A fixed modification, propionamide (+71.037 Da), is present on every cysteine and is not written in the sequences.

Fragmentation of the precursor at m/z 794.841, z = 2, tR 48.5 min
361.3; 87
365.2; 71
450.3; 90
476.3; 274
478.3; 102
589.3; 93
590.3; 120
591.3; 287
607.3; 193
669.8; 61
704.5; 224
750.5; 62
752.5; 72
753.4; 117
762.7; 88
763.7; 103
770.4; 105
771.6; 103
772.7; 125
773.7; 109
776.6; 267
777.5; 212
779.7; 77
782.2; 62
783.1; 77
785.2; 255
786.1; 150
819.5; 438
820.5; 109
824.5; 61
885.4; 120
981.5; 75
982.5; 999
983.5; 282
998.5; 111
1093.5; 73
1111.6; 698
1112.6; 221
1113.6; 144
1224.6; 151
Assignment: YSNLEYDLDN(deam)GER - near certain, 98%
Elemental formula: C67H97N17O28
Explained intensity: 75%
Backbone bonds with an ion: 9 of 12
From protein: L-seryl-tRNA(Sec) selenium transferase (selA, Q182I2)
Species: Clostridioides difficile
Measured neutral mass: 1587.667 Da
Assignments:
- y8, 982.5
- y9, 1111.6
- y7, 819.5
- y5, 591.3
- y8 isotope, 983.5
- y4, 476.3
- y6, 704.5
- y9 isotope, 1112.6
- b5, 607.3
- y10, 1224.6
- b9, 1113.6
- b5-NH3, 590.3
- b7, 885.4
- b6-NH3, 753.4
- b8, 998.5
- y7 isotope, 820.5
- b6, 770.4
- b4, 478.3
- b5-H2O, 589.3
- a4, 450.3
- y3, 361.3
- b8-NH3, 981.5
- y9-H2O, 1093.5
- b6-H2O, 752.5
- b3, 365.2
- y11++, 669.8

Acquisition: Sampled organism(s): Clostridioides difficile 630. Cytosolic protein from sonicated cells, 14N sample mixed 1:1 with 15N heavy standard, SDS-PAGE with 10 gel slices, in-gel trypsin digestion, iRT peptides; nanoLC C18 80 min gradient, LTQ Orbitrap Velos Pro, top-20 DDA. Conditions of this sample: strain: 630Δerm; material: cells; extract: cytosolic protein fraction; medium: brain heart infusion (BHI) complex medium; time: late exponential phase; internal standard: 15N-labelled cells grown on 15N-CDCM. The digest was prepared with trypsin. Instrument: LTQ Orbitrap Velos, CID. Fragment masses are of low resolution, good to about 0.5 m/z.